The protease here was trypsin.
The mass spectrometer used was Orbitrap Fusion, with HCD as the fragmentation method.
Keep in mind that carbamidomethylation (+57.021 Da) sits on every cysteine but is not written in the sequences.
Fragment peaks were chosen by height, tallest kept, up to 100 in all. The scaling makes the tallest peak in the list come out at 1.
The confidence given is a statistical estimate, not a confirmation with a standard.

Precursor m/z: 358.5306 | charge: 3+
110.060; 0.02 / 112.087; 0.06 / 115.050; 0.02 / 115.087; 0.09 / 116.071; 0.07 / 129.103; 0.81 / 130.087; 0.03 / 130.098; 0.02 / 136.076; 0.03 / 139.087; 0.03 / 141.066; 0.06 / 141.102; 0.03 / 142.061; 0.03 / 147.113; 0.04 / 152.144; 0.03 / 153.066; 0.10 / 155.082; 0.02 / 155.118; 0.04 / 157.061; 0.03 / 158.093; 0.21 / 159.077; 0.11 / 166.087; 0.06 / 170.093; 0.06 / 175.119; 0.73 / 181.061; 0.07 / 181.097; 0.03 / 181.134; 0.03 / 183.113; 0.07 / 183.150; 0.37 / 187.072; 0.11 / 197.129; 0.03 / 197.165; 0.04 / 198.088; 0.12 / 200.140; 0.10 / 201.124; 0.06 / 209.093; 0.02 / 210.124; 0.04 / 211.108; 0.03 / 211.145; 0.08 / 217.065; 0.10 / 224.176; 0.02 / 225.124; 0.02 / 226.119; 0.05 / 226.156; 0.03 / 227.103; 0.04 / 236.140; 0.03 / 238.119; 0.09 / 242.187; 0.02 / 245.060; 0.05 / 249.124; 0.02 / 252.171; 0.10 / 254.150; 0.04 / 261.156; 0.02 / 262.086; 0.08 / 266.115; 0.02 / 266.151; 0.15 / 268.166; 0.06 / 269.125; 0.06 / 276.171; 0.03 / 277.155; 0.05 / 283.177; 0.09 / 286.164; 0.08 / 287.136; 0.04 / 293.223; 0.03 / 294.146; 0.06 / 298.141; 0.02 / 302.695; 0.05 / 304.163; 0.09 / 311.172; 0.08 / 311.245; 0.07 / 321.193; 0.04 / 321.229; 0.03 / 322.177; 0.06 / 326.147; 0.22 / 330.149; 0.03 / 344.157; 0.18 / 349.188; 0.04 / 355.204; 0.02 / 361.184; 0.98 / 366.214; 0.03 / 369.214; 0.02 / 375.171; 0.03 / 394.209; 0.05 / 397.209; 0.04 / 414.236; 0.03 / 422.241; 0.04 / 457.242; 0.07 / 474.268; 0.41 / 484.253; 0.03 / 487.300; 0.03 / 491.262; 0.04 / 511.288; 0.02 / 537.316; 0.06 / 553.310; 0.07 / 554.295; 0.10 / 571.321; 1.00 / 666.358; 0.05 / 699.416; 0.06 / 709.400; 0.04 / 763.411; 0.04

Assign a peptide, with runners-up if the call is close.
M(ox)NIKPIGER
Chance of being right: 99%
Other contenders: none found

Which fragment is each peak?
175.119 -> y1+; 304.163 -> y2+; 361.184 -> y3+; 181.097 -> y3++; 474.268 -> y4+; 571.321 -> y5+; 286.164 -> y5++; 699.416 -> y6+; 262.086 -> b2+; 375.171 -> b3+; 158.093 -> y1-NH3+; 287.136 -> y2-NH3+; 344.157 -> y3-NH3+; 457.242 -> y4-NH3+; 553.310 -> y5-H2O+; 554.295 -> y5-NH3+; 277.155 -> y5-H2O++; 198.088 -> b2-CH4SO+; 245.060 -> b2-NH3+; 311.172 -> b3-CH4SO+; 159.077 -> GE-CO internal; 183.150 -> PI-CO internal; 187.072 -> GE internal; 211.145 -> PI internal; 226.156 -> KP internal; 242.187 -> IK internal; 268.166 -> PIG internal; 397.209 -> PIGE internal; 112.087 -> imm. R-NH3

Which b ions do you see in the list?
b2 and b3.

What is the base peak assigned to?
m/z 571.321 represents y5+, namely the last 5 residues (PIGER), charge 1+.

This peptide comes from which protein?
Co-chaperonin GroES (groES, Q8R5X6), residues 1 to 9.

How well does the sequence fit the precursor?
The deviation from the calculated m/z of 358.5306 is +0.1 ppm.